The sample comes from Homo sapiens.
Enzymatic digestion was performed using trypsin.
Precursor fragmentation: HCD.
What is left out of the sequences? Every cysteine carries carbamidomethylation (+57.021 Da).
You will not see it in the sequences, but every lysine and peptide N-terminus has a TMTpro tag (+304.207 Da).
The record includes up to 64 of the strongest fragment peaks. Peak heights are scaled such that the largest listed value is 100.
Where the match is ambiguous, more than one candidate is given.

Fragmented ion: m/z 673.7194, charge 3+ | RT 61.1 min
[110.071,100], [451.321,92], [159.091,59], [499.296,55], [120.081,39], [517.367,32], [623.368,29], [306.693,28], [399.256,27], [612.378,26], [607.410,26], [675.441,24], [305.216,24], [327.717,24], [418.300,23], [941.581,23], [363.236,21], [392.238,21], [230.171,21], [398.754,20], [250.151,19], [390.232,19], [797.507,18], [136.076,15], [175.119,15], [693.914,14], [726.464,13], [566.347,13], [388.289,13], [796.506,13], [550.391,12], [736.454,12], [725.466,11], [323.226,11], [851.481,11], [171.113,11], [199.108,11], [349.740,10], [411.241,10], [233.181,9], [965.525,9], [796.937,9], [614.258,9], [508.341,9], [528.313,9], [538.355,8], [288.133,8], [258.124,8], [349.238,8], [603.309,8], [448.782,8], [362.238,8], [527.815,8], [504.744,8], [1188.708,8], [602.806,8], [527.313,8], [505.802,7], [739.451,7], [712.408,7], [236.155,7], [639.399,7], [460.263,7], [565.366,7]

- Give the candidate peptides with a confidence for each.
  GHLIAWANNMGVK
Probability correct: 99%

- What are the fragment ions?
  451.321 (y1), 550.391 (y2), 607.410 (y3), 362.238 (b1), 499.296 (b2), 250.151 (b2(2+)), 612.378 (b3), 306.693 (b3(2+)), 725.466 (b4), 363.236 (b4(2+)), 796.506 (b5), 398.754 (b5(2+)), 527.313 (b7(2+)), 258.124 (internal AW), 110.071 (H immonium), 159.091 (W immonium), 305.216 (tag ion), 527.815 (b7(2+)+i), 528.313 (b7(2+)+2i)